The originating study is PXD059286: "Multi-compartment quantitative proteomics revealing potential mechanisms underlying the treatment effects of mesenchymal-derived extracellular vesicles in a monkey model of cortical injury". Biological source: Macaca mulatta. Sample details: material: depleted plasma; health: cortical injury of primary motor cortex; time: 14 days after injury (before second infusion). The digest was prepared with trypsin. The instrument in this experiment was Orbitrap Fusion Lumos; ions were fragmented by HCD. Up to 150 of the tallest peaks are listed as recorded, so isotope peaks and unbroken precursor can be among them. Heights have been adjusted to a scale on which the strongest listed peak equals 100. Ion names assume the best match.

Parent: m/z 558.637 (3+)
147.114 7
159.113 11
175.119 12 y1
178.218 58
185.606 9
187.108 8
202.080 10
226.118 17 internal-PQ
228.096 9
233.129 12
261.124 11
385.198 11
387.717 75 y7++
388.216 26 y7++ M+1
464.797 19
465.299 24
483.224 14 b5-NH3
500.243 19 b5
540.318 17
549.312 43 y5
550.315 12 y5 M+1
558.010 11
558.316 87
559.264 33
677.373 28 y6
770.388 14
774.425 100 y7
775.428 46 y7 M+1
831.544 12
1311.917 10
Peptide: LSNNALSSLPQGVFAR
Posterior probability: 0.90
Next best: none found
Calculated monoisotopic mass: 1672.8897 Da | Explained intensity: 51% | Bond coverage: 5 of 15 | Protein's organism: Macaca mulatta | Measured neutral mass: 1672.889 Da